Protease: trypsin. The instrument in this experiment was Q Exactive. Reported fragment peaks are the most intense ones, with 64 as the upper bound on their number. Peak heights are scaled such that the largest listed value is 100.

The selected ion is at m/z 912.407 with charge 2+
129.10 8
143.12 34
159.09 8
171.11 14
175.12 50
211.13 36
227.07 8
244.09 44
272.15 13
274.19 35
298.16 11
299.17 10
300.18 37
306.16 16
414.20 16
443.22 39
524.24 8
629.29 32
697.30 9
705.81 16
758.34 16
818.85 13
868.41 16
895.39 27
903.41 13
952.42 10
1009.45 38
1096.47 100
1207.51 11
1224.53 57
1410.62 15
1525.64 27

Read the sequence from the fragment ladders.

The precursor at m/z 912.407, charge 2+, has a neutral mass of 1822.799 Da.

Take water plus a proton (19.018) as the start and read the y series from the C-terminus:
y1 175.12: +156.10 = R
y2 306.16: +131.04 = M
y3 443.22: +137.06 = H
y4 629.29: +186.07 = W
y5 758.34: +129.05 = E
y6 895.39: +137.05 = H
y7 952.42: +57.03 = G
y8 1009.45: +57.03 = G
y9 1096.47: +87.02 = S
y10 1224.53: +128.06 = Q
y11 1410.62: +186.09 = W
y12 1525.64: +115.02 = D
Whole peptide (MH+) minus the last y ion: 298.17 = an unresolved gap

Beginning at a proton (1.007), read the b ions from the N-terminus:
b2 171.11: +170.10 = a gap that fits A + V, or G + L/I (order open)
b3 299.17: +128.06 = Q
b4 414.20: +115.03 = D

What the steps support is <170.10>QDWQSGGHEWHMR; they leave the rest open.

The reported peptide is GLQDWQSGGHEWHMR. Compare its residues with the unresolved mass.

The gap of 170.10 is GL, calculated 170.106.
Its calculated mass is 1822.796 Da, and the precursor gives 1822.799.

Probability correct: 99%
Matched peaks: 143.12 [a2+]; 159.09 [immonium W]; 171.11 [b2+]; 175.12 [y1+]; 244.09 [int(QD)]; 299.17 [b3+]; 306.16 [y2+]; 414.20 [b4+]; 443.22 [y3+]; 629.29 [y4+]; 697.30 [y11-NH3++]; 705.81 [y11++]; 758.34 [y5+]; 818.85 [y13-NH3++]; 895.39 [y6+]; 903.41 [p-H2O++]; 952.42 [y7+]; 1009.45 [y8+]; 1096.47 [y9+]; 1207.51 [y10-NH3+]; 1224.53 [y10+]; 1410.62 [y11+]; 1525.64 [y12+]